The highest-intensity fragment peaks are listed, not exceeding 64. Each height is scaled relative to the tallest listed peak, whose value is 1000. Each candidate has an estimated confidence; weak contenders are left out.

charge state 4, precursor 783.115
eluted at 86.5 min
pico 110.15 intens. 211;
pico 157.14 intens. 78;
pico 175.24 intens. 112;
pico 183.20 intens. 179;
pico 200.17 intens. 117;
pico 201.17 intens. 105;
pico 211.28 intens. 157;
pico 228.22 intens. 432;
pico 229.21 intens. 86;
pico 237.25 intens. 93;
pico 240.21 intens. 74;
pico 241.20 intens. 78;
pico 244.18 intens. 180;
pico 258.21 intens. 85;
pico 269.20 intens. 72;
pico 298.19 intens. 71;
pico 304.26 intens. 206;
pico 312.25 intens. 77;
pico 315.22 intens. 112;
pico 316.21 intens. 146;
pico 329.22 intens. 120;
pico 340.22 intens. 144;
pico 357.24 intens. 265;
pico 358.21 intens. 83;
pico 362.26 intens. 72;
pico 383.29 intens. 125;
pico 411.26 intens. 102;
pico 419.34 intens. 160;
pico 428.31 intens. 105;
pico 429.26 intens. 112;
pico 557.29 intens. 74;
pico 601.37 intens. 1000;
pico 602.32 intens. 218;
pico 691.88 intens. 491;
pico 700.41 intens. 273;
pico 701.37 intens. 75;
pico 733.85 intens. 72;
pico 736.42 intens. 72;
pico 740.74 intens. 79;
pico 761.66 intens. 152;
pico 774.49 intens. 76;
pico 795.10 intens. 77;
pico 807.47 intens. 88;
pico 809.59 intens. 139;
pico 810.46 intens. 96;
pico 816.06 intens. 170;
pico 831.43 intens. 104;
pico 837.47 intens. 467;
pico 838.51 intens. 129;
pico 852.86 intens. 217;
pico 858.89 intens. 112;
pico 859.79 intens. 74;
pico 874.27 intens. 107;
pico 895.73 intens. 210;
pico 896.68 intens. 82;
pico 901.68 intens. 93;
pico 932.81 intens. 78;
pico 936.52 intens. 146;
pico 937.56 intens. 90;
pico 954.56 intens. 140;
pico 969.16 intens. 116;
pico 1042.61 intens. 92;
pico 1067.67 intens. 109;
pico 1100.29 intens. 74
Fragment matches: 601.37 is y5, 837.47 is y7, 228.22 is b2, 700.41 is y6, 357.24 is b3, 602.32 is y5 iso1, 110.15 is immonium H, 895.73 is y16 2+, 304.26 is y2, 419.34 is y7 2+, 936.52 is y8, 340.22 is b3-NH3, 809.59 is y14 2+, 838.51 is y7 iso1, 329.22 is a3, 200.17 is a2, 969.16 is y17 2+, 175.24 is y1, 428.31 is b4, 411.26 is b4-NH3, 901.68 is y23 3+, 1042.61 is y18 2+, 937.56 is y8 iso1, 358.21 is b3 iso1, 157.14 is y1-H2O, 701.37 is y6 iso1, 557.29 is b5, 1100.29 is y19 2+, 733.85 is y19 3+
Proposed sequence: LNEAEQVM[Oxidation]DM[Oxidation]FGDHFGLNIVHVPAEER - near certain
Mods: oxidation on M8 and oxidation on M10; Theoretical neutral mass: 3128.4332 Da; Bond coverage: 15 of 26; Measured neutral mass: 3128.431 Da

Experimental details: Sample conditions: organism: Salmonella enterica serovar Typhimurium; material: cells; medium: M9CA medium with glucose. Protease used: trypsin. Instrument used: Orbitrap Fusion Lumos. Low-resolution MS/MS; allow 0.5 m/z on fragment masses.